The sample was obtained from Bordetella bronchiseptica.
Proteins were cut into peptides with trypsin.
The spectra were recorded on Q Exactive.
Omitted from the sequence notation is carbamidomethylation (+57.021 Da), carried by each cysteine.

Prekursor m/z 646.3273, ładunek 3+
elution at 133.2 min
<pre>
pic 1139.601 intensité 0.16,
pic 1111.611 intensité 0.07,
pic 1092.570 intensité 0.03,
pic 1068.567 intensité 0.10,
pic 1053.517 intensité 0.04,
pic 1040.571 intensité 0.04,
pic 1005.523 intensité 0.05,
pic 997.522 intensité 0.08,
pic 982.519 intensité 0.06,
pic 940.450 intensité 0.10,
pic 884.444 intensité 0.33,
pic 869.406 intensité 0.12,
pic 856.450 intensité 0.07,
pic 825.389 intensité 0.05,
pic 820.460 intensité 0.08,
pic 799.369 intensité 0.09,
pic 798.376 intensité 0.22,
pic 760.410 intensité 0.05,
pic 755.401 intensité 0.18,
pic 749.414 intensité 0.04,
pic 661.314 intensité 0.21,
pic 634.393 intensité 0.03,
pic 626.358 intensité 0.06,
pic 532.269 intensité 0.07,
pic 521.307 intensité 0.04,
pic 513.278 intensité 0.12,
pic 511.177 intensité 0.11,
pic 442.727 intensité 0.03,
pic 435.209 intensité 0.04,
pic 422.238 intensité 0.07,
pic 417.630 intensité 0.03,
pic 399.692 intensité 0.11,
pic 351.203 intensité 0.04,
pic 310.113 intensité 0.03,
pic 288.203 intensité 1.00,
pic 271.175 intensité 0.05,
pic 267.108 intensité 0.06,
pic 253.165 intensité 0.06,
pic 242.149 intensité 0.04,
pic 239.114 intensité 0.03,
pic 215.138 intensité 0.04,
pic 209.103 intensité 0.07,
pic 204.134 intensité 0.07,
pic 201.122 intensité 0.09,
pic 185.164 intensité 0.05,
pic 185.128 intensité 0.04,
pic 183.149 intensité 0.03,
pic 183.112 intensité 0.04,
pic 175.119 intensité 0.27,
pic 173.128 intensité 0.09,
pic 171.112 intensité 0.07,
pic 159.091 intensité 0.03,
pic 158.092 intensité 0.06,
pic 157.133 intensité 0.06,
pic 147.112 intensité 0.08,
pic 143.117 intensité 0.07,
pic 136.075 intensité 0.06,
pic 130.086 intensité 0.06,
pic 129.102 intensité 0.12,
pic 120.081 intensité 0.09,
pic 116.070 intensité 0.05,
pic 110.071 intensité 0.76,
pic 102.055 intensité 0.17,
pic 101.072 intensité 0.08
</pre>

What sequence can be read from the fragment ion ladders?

The uncharged mass of the precursor at m/z 646.3273 (3+) is 1935.960 Da.

From the C-terminus, the y series, with water plus one proton (19.018) as its origin:
y1 175.119: +156.101 = R
y2 288.203: +113.084 = L/I
y4 532.269: +244.066 = perhaps D + E (order unknown)
y5 661.314: +129.045 = E
y6 798.376: +137.062 = H
y7 869.406: +71.030 = A
y8 940.450: +71.044 = A
y9 1053.517: +113.067 = L/I
Delta (MH+ - last y): 883.45 = a gap of unknown composition

The b-ion series, read from the N-terminus, with a start of 1.007 (one proton):
b ion 513.278: +512.271 = a gap of unknown composition
b ion 626.358: +113.080 = L/I
b ion 755.401: +129.043 = E
b ion 884.444: +129.043 = E
b ion 997.522: +113.078 = L/I
b ion 1068.567: +71.045 = A
b ion 1139.601: +71.034 = A

The steps fix [512.271 Da]LEELAAHE[244.066 Da]LR, where a mass stands for residues that they leave open. Any L could be I.

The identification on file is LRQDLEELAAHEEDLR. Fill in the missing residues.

LRQD accounts for the 512.271 gap (calc. 512.271).
ED accounts for the 244.066 gap (calc. 244.070).
Whole peptide: calculated 1935.965 Da, measured 1935.960.

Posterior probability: 99%
Peak identities:
  175.119 y1 +R
  288.203 y2 +L
  532.269 y4 +ED
  661.314 y5 +E
  798.376 y6 +H
  399.692 y6++
  869.406 y7 +A
  435.209 y7++
  940.450 y8 +A
  1053.517 y9 +L
  513.278 b4
  626.358 b5 +L
  755.401 b6 +E
  884.444 b7 +E
  442.727 b7++
  997.522 b8 +L
  1068.567 b9 +A
  1139.601 b10 +A
  825.389 b14++
  158.092 y1-NH3
  271.175 y2-NH3
  253.165 b2-NH3
  856.450 a7
  1040.571 a9
  1111.611 a10
  157.133 int LA-CO
  185.128 int LA
  209.103 int AH
  239.114 int HE-CO
  267.108 int HE
  511.177 int HEED
  101.072 imm. Q
  102.055 imm. E
  110.071 imm. H